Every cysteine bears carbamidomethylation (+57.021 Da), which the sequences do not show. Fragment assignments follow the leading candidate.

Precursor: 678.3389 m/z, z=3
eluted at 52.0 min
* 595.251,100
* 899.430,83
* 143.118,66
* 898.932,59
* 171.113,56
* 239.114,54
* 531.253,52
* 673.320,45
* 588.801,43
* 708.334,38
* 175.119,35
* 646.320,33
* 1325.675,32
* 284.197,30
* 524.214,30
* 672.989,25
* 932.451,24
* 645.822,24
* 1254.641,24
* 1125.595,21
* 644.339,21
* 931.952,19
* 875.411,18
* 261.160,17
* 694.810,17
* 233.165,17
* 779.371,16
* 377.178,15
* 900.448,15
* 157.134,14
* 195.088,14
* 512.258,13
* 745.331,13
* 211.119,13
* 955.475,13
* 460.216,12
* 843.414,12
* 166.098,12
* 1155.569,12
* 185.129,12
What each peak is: [(595.251, "y5"), (143.118, "a2"), (171.113, "b2"), (239.114, "internal TH"), (531.253, "y5-CH4SO"), (708.334, "y6"), (175.119, "y1"), (1325.675, "b12"), (284.197, "b3"), (524.214, "y4"), (932.451, "y16++ M+1"), (1254.641, "b11"), (1125.595, "b10"), (644.339, "y6-CH4SO"), (931.952, "y16++"), (875.411, "y15++"), (261.160, "internal LF"), (694.810, "y12++"), (233.165, "internal LF-CO"), (779.371, "y7"), (377.178, "y3"), (157.134, "internal AI-CO"), (745.331, "y13++"), (211.119, "internal TH-CO"), (460.216, "y4-CH4SO"), (843.414, "y15-CH4SO++"), (185.129, "internal AI")]
Possible peptides: {"AVLFITHDLDEAIAM(+15.99)SDR": "high, 99%"}
Modifications: oxidation on M15; Share of listed intensity explained: 67%; Backbone bonds with an ion: 11 of 17; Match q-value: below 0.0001; Organism: Cupriavidus necator; Stretches of unproven order: A1-V2, F4-I5, H7-D10, S16-D17

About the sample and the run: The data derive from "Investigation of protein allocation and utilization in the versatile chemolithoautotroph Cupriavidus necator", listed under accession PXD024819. Sample organism: Cupriavidus necator H16. Conditions of this sample: strain: H16 (DSM 428); genome: GCA_000009285.2; material: whole cells; setting: chemostat steady state; medium: minimal medium, ammonium limitation (fructose carbon source); dilution rate: 0.25 per hour. Protease for the digest: trypsin. The measurements used Q Exactive HF as the mass spectrometer and HCD for fragmentation.